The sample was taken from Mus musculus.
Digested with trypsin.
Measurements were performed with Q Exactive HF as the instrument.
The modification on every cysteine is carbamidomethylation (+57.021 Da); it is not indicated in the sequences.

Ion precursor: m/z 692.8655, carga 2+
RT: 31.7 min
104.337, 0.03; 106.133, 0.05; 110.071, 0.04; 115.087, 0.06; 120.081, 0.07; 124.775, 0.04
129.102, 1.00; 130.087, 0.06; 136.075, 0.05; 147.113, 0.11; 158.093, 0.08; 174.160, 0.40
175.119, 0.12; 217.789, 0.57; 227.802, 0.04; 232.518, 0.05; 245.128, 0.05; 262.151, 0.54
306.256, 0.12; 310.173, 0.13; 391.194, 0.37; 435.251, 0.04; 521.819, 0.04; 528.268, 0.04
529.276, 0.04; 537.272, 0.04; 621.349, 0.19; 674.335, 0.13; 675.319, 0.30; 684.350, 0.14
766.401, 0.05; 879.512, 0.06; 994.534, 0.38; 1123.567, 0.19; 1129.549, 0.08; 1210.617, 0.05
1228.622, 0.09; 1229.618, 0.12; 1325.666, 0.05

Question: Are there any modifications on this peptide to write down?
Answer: No modification to report.

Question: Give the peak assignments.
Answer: 262.151 (y2) | 994.534 (b8) | 391.194 (y3) | 684.350 (precursor-NH3++) | 1229.618 (y10 iso1) | 175.119 (y1) | 1228.622 (y10) | 1129.549 (y9) | 158.093 (y1-NH3) | 120.081 (Imm-F) | 879.512 (b7) | 1210.617 (b10) | 136.075 (Imm-Y)

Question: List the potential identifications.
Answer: RVYSLFLDESR (99%)

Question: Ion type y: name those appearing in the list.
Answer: y1, y2, y3, y9 and y10.

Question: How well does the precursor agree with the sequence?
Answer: The error is +1.3 ppm relative to the theoretical m/z of 692.8646.